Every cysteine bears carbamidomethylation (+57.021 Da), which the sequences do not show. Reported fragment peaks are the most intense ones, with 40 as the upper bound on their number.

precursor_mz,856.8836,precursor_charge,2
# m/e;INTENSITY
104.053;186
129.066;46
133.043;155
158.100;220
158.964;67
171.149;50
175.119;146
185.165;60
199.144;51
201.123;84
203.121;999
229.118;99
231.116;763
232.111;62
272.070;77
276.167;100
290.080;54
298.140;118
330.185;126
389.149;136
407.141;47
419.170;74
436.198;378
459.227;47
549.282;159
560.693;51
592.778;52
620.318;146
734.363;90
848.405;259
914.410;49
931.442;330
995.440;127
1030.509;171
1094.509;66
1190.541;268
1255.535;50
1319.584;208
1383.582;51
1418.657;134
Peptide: MVVECVM[Oxidation]NNAICTR
Confidence: very strong
Elemental formula: C67H117N21O23S4
Intensity explained: 88%
Cleavages seen: 12 of 13
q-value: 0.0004
Peaks accounted for: y1+ (175.119); y2+ (276.167); y3+ (436.198); y4+ (549.282); y5+ (620.318); y6+ (734.363); y7+ (848.405); y8+ (995.440); y9+ (1094.509); y11+ (1383.582); b2+ (231.116); b3+ (330.185); b4+ (459.227); y3-NH3+ (419.170); y8-CH4SO+ (931.442); y9-CH4SO+ (1030.509); y10-CH4SO+ (1190.541); y11-CH4SO+ (1319.584); y12-CH4SO+ (1418.657); a2+ (203.121); internal VV-CO (171.149); internal VV (199.144); internal VE-CO (201.123); internal VE (229.118); internal EC-H2O (272.070); internal EC (290.080); internal VEC (389.149); internal CVM[Oxidation] (407.141); imm M (104.053); imm C(cam) (133.043)

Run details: Taxon: Rattus norvegicus. Experimental condition: method: nanoLC-MS/MS, data-dependent acquisition, label-free. Digestion enzyme: trypsin.